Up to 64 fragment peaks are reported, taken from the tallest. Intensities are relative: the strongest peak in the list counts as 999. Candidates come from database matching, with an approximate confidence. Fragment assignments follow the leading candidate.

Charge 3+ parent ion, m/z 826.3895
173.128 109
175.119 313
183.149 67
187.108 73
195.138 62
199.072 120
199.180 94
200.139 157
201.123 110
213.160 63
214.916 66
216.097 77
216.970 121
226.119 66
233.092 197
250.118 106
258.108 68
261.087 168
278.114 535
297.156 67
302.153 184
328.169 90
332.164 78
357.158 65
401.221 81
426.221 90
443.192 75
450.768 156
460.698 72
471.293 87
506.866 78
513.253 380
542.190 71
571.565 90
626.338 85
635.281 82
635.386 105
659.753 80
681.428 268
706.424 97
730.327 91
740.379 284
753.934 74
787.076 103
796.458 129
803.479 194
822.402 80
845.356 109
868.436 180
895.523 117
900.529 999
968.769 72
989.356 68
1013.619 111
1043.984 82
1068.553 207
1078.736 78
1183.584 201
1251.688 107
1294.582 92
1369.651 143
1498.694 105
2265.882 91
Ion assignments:
mz,ion
175.12,y1 +R
426.22,y3 +HN
513.25,y4 +S
626.34,y5 +I
740.38,y6 +N
868.44,y7 +Q
1068.55,y9 +SL
1183.58,y10 +D
1369.65,y11 +W
1498.69,y12 +E
1043.98,y17^2+
278.11,b2 +YN
1294.58,b10
261.09,b2-17
250.12,a2
332.16,int(LSM)
Call: YNLSMLEQEWDSLQNISHNR
Conf.: almost certain
Modifications: none; Molecular formula: C106H161N31O36S; Explained intensity: 35%; Bonds covered: 12 of 19; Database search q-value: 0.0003; Observed mass: 2476.147 Da

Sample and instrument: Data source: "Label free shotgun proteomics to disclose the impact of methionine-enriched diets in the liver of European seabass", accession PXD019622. The sample derives from Dicentrarchus labrax. The sample: material: liver; time: 85 days of feeding. The proteins underwent trypsin digestion. The peptides were measured on Q Exactive.